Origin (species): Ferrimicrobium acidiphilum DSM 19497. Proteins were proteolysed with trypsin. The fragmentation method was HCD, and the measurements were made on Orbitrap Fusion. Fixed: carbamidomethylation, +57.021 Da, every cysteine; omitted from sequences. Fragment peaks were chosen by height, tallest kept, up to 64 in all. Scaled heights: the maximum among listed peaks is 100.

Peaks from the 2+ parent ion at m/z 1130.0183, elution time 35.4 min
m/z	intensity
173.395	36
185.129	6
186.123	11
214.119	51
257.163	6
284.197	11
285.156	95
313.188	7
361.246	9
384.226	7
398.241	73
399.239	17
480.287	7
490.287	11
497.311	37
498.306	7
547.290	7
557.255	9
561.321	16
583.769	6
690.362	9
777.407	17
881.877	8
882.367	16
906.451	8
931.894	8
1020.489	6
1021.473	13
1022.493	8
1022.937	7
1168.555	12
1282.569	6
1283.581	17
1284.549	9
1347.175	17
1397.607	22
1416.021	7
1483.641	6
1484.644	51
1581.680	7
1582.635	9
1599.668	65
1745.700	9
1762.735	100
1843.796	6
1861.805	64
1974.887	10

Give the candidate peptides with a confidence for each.
NVAIVYDSNDFDQ[+0.9840]SQ[+0.9840]AETLK, 98%

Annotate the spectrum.
361.246 y3, 490.287 y4, 561.321 y5, 690.362 y6, 777.407 y7, 906.451 y8, 1021.473 y9, 1168.555 y10, 1283.581 y11, 1397.607 y12, 1484.644 y13, 1599.668 y14, 1762.735 y15, 881.877 y15(2+), 1861.805 y16, 1974.887 y17, 214.119 b2, 285.156 b3, 398.241 b4, 497.311 b5, 1581.680 y14-H2O, 1582.635 y14-NH3, 1745.700 y15-NH3, 1843.796 y16-H2O, 480.287 b5-NH3, 186.123 a2, 257.163 a3, 185.129 internal-AI, 284.197 internal-VAI

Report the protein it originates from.
Leucine-specific-binding protein (livK, A0A0D8FQH3), residues 187 to 206.

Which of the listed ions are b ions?
b2, b3, b4 and b5.